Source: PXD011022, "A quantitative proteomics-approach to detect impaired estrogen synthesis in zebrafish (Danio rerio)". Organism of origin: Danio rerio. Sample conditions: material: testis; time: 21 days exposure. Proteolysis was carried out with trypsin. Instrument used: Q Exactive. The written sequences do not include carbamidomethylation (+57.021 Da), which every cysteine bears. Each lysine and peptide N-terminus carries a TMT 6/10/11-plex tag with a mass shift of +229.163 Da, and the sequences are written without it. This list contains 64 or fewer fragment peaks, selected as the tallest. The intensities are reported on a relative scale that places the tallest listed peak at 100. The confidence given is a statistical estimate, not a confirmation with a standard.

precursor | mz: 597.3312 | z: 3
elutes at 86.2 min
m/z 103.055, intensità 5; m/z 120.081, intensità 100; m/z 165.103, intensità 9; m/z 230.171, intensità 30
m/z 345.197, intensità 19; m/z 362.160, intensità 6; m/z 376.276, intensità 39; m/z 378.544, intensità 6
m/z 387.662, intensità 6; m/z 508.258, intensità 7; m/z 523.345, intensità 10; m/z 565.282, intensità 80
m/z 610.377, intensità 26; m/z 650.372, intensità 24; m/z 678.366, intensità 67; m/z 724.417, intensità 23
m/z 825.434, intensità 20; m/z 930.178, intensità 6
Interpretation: DYGIFQINSFK
Posterior probability: 0.99
Molecular formula: C79[13C]8H130N16[15N]2O22
Theoretical neutral mass: 1788.9816 Da
Backbone bonds with an ion: 9 of 10
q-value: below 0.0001
Taxon: Danio rerio
Observed mass: 1788.972 Da
Peak annotations:
120.081,immonium F
230.171,cleaved tag
345.197,b1
376.276,y1
508.258,b2
523.345,y2
565.282,b3
610.377,y3
650.372,a4
678.366,b4
724.417,y4
825.434,b5